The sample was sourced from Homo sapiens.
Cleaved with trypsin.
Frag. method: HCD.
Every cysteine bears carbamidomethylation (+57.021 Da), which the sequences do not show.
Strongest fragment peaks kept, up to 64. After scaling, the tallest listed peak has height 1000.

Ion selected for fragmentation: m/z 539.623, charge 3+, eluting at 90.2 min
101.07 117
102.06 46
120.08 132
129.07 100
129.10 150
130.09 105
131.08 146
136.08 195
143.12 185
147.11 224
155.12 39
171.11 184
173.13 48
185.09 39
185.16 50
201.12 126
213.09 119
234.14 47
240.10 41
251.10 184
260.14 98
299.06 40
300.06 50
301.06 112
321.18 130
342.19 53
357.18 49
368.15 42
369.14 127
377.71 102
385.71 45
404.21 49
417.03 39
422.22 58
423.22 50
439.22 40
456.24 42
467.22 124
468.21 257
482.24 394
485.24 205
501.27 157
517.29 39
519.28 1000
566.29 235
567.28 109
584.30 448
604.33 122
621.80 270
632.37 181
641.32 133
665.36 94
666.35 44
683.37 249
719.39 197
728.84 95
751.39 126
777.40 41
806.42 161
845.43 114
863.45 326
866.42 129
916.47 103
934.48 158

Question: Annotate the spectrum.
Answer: 147.11 y1, 234.14 y2, 321.18 y3, 422.22 y4, 519.28 y5, 260.14 y5^2, 632.37 y6, 719.39 y7, 806.42 y8, 863.45 y9, 934.48 y10, 485.24 b4, 584.30 b5, 683.37 b6, 129.10 y1-18, 130.09 y1-17, 404.21 y4-18, 501.27 y5-18, 845.43 y9-18, 423.22 y9-18^2, 916.47 y10-18, 240.10 b2-17, 368.15 b3-18, 369.14 b3-17, 467.22 b4-18, 468.21 b4-17, 566.29 b5-18, 567.28 b5-17, 665.36 b6-18, 666.35 b6-17, 101.07 a1, 129.07 internal AG, 143.12 internal VA-28, 171.11 internal VA, 173.13 internal SL-28, 201.12 internal SL, 357.18 internal QEV, 456.24 internal QEVV, 102.06 imm E

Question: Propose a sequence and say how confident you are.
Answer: QQEVVVAGSSLPTSSK, 0.99

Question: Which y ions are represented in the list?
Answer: y1, y2, y3, y4, y5, y6, y7, y8, y9 and y10.

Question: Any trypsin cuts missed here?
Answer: Zero missed sites.

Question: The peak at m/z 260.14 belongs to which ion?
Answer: The ion y5^2 accounts for m/z 260.14: the last 5 residues (PTSSK), charge 2+.

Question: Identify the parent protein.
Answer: Golgi resident protein GCP60 (ACBD3, Q9H3P7), residues 307 to 322.